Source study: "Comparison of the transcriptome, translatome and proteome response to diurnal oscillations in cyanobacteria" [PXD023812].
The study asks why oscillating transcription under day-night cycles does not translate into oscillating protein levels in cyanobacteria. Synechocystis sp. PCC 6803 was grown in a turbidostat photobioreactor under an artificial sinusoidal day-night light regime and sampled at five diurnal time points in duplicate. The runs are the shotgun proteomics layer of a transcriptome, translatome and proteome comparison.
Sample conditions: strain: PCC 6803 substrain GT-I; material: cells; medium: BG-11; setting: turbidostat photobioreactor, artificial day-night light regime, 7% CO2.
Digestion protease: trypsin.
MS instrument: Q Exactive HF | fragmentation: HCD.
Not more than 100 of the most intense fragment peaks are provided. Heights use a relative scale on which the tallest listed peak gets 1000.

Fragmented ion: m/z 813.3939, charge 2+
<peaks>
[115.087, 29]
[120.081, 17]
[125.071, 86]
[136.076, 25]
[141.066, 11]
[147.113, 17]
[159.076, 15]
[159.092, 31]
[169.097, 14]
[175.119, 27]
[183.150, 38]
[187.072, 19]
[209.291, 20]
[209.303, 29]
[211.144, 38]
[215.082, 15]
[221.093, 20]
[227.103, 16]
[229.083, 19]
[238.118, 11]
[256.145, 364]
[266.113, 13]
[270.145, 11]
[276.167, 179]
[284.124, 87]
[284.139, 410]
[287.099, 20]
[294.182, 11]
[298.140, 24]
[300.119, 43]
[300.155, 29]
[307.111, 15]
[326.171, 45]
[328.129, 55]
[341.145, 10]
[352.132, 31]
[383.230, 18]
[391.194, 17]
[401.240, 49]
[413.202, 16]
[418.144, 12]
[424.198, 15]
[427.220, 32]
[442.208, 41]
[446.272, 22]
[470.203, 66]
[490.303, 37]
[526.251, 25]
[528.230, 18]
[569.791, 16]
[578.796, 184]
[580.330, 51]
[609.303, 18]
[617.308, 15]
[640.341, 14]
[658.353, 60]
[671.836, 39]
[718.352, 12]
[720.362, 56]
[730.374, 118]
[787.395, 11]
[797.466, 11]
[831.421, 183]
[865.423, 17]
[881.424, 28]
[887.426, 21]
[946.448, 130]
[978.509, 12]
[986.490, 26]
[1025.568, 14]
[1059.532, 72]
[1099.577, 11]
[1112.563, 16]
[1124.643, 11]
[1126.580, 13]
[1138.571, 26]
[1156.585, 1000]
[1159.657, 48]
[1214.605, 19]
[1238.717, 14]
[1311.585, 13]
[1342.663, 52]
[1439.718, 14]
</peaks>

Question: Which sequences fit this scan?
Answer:
- N[Deamidated]APWPLDTPIEDTR: 98%

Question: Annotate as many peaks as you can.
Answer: 159.076 (a2), 159.092 (Imm-W), 169.097 (AP internal), 175.119 (y1), 183.150 (PL-CO internal), 187.072 (b2), 211.144 (PL internal), 256.145 (PW-CO internal), 266.113 (b3-H2O), 276.167 (y2), 284.124 (b3), 284.139 (PW internal), 326.171 (PLD internal), 391.194 (y3), 427.220 (PLDT internal), 442.208 (a4), 470.203 (b4), 569.791 (y10-H2O^2+), 578.796 (y10^2+), 609.303 (PWPLD internal), 671.836 (y11^2+), 720.362 (y12^2+), 730.374 (y6), 831.421 (y7), 946.448 (y8), 1059.532 (y9), 1138.571 (y10-H2O), 1156.585 (y10), 1342.663 (y11), 1439.718 (y12)

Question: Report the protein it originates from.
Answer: Sll1130 protein (sll1130, P73488), residues 54 to 67.

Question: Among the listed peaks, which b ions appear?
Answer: b2, b3 and b4.

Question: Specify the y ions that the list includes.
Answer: y1, y2, y3, y6, y7, y8, y9, y10, y11 and y12.

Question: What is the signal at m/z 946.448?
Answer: The peak at m/z 946.448 belongs to y8, i.e. the last 8 residues (DTPIEDTR), charge 1+.